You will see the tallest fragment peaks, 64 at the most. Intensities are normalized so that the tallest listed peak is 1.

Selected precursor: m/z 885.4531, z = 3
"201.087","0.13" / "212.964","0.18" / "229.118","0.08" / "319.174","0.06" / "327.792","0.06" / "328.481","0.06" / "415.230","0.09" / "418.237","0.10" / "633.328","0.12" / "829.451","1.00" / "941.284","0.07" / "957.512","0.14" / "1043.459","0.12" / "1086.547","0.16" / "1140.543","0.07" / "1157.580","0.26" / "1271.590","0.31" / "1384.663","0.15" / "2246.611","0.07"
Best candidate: [-17.0265]-QKEVNENFAIDLIAEQPVSQVGSR
Estimated confidence: strong
Modified residues: cyclisation to pyroglutamate on the N-terminus
Formula: C115H184N32O40
Backbone bonds with an ion: 10 of 23
Species: Bos taurus
Observed mass: 2653.337 Da
Order not shown by the fragments: Q1-A9, I10-D11, P17-V18, S19-Q20, G22-R24
Peaks accounted for: y(3) at 319.174; y(4) at 418.237; y(6) at 633.328; y(8) at 829.451; y(8) 2+ at 415.230; y(9) at 957.512; y(10) at 1086.547; y(11) at 1157.580; b(9) at 1043.459; b(11) at 1271.590; b(12) at 1384.663; y(11)-NH3 at 1140.543; int(AE) at 201.087; int(EV) at 229.118

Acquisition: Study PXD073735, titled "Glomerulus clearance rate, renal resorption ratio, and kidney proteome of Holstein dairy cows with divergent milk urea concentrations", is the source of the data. The sample was taken from Bos taurus. Conditions of this sample: strain: German Holstein; material: kidney cortex and medulla; medium: total mixed ration, 15% crude protein. Digest: trypsin. The spectra were recorded on Q Exactive HF.